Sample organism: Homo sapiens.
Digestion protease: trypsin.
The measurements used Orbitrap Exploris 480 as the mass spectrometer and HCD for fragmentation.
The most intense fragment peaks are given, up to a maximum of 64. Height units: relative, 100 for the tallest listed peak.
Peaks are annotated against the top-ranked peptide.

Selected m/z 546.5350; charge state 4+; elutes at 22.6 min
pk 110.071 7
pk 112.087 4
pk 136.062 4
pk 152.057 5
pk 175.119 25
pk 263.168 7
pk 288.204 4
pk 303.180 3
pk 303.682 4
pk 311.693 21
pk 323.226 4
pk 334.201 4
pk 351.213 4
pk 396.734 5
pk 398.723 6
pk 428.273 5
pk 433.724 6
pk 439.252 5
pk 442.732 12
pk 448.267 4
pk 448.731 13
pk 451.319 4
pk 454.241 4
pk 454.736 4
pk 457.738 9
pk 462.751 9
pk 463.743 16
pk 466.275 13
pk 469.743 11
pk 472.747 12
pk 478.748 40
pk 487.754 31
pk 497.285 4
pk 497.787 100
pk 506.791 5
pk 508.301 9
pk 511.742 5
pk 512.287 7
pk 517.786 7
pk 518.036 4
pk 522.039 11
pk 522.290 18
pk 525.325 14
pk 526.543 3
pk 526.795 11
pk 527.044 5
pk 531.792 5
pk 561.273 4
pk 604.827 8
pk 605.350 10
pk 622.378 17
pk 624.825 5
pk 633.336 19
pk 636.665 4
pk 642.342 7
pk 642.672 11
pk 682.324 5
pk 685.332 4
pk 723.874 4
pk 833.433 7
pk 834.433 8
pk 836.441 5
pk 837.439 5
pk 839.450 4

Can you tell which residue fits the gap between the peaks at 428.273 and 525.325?
The difference is 97.052, which corresponds to proline (P), residue mass 97.053.

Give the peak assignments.
110.071 [imm(H)], 112.087 [imm(R-NH3)], 175.119 [y1], 263.168 [y4++], 303.180 [y5-NH3++], 311.693 [y5++], 334.201 [b3-H3PO4++], 351.213 [int(PPR)], 398.723 [b4-H3PO4++], 428.273 [y3], 439.252 [y8++], 448.267 [int(PPPR)], 462.751 [b5-H3PO4++], 508.301 [y4-NH3], 511.742 [b5++], 512.287 [b6-H3PO4++], 522.039 [precursor-H3PO4++++], 522.290 [precursor-H3PO4++++ 13C], 525.325 [y4], 531.792 [y10++], 561.273 [b6++], 604.827 [b8-H3PO4++], 605.350 [y5-NH3], 622.378 [y5], 633.336 [b9-H3PO4++], 682.324 [b9++]

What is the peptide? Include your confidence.
(+304.21)-RHS(+79.97)EQVANGPTPPPRR
Conf.: very high

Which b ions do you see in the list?
b5, b6 and b9.

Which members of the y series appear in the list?
y1, y3, y4, y5, y8 and y10.

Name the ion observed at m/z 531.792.
Identity of m/z 531.792: y10++ - the last 10 residues (ANGPTPPPRR), charge 2+.

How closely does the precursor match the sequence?
Calc. m/z 546.5343, error +1.3 ppm.